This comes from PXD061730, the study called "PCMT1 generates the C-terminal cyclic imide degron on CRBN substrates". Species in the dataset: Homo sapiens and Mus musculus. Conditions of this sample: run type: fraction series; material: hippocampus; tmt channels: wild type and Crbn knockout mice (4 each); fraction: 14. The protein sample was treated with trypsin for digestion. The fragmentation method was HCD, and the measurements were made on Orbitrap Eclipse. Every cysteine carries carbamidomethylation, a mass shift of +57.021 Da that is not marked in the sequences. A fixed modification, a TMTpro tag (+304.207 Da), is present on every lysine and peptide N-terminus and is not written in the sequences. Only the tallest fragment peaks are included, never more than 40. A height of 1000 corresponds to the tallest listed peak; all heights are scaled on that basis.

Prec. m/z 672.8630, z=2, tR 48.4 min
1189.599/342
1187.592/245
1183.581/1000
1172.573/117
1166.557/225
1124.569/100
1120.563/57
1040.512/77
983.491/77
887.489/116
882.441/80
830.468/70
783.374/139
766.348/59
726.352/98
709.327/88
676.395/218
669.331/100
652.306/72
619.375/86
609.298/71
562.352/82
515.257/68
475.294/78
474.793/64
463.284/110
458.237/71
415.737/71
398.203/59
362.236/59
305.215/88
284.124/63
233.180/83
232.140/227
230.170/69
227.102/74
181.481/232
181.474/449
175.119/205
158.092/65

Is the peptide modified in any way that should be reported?
No reportable modification.

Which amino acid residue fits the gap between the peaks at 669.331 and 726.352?
The match is glycine (G): gap 57.021, residue mass 57.021.

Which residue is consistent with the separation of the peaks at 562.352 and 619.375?
Delta = 57.023; match: glycine (G) (residue mass 57.021).

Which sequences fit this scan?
{"GTVGGPGGPEGR": "99%"}

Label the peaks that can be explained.
232.14 -> y2 | 676.40 -> b5 | 175.12 -> y1 | 783.37 -> y9 | 887.49 -> b8 | 463.28 -> b2 | 669.33 -> y7 | 726.35 -> y8 | 709.33 -> y8-NH3 | 305.22 -> tag ion | 619.38 -> b4 | 562.35 -> b3 | 882.44 -> y10 | 983.49 -> y11 | 652.31 -> y7-NH3 | 458.24 -> y4 | 830.47 -> b7 | 515.26 -> y5 | 158.09 -> y1-NH3 | 284.12 -> int. GPE | 362.24 -> b1 | 766.35 -> y9-NH3

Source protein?
Solute carrier family 12 member 9 (Slc12a9, Q99MR3, Mus musculus), residues 847 to 858.

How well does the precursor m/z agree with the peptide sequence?
Calculated m/z 672.8632 implies an error of -0.3 ppm.

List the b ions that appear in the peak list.
b1, b2, b3, b4, b5, b7 and b8.

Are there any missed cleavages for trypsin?
There are none.